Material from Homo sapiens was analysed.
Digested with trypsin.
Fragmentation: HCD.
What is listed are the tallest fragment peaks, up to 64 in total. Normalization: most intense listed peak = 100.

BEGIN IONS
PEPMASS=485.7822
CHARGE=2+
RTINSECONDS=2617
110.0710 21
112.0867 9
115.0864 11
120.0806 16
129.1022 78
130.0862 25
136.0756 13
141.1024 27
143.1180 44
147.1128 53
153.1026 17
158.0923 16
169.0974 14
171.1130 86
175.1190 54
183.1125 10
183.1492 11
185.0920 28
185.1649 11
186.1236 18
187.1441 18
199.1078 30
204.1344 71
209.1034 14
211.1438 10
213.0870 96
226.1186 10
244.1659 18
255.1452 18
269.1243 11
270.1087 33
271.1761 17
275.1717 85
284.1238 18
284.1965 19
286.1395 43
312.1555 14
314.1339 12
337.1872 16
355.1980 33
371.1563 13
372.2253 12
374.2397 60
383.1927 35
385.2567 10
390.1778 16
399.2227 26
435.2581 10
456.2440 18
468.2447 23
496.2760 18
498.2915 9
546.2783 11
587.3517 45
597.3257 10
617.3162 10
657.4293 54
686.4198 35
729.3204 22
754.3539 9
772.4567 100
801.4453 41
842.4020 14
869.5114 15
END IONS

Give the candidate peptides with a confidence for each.
1) TPN[+0.9840]GIIVAGK - 0.99

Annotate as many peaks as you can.
147.1128 is y1; 204.1344 is y2; 275.1717 is y3; 374.2397 is y4; 244.1659 is y5 2+; 657.4293 is y7; 772.4567 is y8; 869.5114 is y9; 435.2581 is y9 2+; 199.1078 is b2; 314.1339 is b3; 371.1563 is b4; 597.3257 is b6; 129.1022 is y1-H2O; 130.0862 is y1-NH3; 186.1236 is y2-H2O; 171.1130 is a2; 286.1395 is a3; 270.1087 is internal PN[+0.9840]G; 284.1965 is internal GII; 383.1927 is internal PN[+0.9840]GI; 399.2227 is internal N[+0.9840]GII; 496.2760 is internal PN[+0.9840]GII

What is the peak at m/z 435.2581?
For m/z 435.2581, the assignment is y9 2+: the last 9 residues (PNGIIVAGK), charge 2+.

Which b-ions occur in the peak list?
b2, b3, b4 and b6.

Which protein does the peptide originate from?
Phosphorylase b kinase regulatory subunit beta (PHKB, Q93100), residues 952 to 961.